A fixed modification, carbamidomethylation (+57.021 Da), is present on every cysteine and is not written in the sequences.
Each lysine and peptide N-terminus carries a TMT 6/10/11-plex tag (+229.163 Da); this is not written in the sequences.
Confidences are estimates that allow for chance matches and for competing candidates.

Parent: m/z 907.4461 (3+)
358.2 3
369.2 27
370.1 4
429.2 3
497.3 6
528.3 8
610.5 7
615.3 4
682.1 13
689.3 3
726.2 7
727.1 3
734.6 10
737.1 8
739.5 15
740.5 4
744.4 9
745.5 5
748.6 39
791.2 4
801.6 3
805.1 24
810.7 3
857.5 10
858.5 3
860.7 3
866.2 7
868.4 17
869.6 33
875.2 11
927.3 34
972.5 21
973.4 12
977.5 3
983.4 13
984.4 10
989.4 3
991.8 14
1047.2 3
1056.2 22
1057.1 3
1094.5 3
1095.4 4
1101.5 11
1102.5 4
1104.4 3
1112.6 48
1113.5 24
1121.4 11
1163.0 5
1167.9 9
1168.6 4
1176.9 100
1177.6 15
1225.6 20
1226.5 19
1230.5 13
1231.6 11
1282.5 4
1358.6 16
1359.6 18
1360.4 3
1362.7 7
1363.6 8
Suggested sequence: QAVSELDEEQHLEDEELQPPR, 99%
Molecular formula: C112[13C]4H183N30[15N]O44; Calculated mass: 2719.3140 Da; Cleavages seen: 18 of 20; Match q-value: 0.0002; From protein: Inner centromere protein (INCENP, Q9NQS7); Position in protein: 455-475; Species: Homo sapiens; Residues the ladder does not order: P19-R21
Assigned peaks:
358.2,b1
369.2,y3
429.2,b2
497.3,y4
528.3,b3
610.5,y5
615.3,b4
682.1,y11^2
739.5,y6 or b11-18^2
744.4,b5
745.5,b5 iso1
748.6,b11^2
805.1,b12^2
857.5,b6
858.5,b6 iso1
868.4,y7
869.6,b13^2
875.2,y14^2
927.3,b14^2
972.5,b7
973.4,b7 iso1
983.4,y8
984.4,y8 iso1
989.4,y16^2
991.8,b15^2
1056.2,b16^2
1094.5,y9-18
1095.4,y9-17
1101.5,b8
1102.5,b8 iso1
1112.6,b17^2 or y9
1176.9,b18^2
1225.6,y10
1226.5,y10 iso1
1230.5,b9
1231.6,b9 iso1
1358.6,b10
1362.7,y11

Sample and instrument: Material from Homo sapiens was analysed. Sample conditions: run type: fraction series; strain: Jurkat; material: cells; health: T-cell acute lymphoblastic leukemia cell line; time: 4 hours; tmt channels: vehicle (DMSO) x3, ALV1 1 µM, ALV2 1 µM; fraction: 1. Digest: trypsin. Data were collected with CID fragmentation on Orbitrap Fusion Lumos. Fragment masses are of low resolution, good to about 0.5 m/z.